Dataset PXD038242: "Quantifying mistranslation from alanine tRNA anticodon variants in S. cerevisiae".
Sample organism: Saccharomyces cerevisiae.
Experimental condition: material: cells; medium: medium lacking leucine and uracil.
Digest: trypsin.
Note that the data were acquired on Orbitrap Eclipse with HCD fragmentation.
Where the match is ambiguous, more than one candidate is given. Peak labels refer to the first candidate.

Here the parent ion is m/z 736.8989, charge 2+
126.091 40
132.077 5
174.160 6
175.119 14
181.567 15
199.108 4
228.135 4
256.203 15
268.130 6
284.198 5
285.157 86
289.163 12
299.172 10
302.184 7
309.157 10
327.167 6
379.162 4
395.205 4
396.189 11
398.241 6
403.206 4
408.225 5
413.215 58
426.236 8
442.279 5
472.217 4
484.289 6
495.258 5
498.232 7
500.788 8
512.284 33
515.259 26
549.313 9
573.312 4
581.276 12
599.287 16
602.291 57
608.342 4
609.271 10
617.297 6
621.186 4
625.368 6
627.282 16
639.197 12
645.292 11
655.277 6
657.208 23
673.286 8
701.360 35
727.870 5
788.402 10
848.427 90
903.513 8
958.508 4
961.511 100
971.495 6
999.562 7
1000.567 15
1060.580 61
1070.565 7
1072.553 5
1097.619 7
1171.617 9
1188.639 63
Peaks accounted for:
mz,ion
126.091,immonium K(ac)-NH3
175.119,y1
228.135,internal QV
268.130,b2-NH3
285.157,b2
289.163,y2
299.172,internal K[Acetyl]Q
395.205,b3-H2O
396.189,b3-NH3
398.241,internal K[Acetyl]QV
413.215,b3
484.289,a4
495.258,b4-NH3
498.232,y4-NH3
512.284,b4
515.259,y4
602.291,y5
608.342,b5-NH3
625.368,b5
701.360,y6
848.427,y7
961.511,y8
1060.580,y9
1171.617,y10-NH3
1188.639,y10
Peptide: NK[Acetyl]QVIFVSPENR
Certainty: probable
PTMs: acetylation on K2
Molecular formula: C65H105N19O20
Error: +3.3 ppm
Share of listed intensity explained: 70%
Bond coverage: 9 of 11
Species: Saccharomyces cerevisiae
Order taken from the database: N1-K2, P9-E10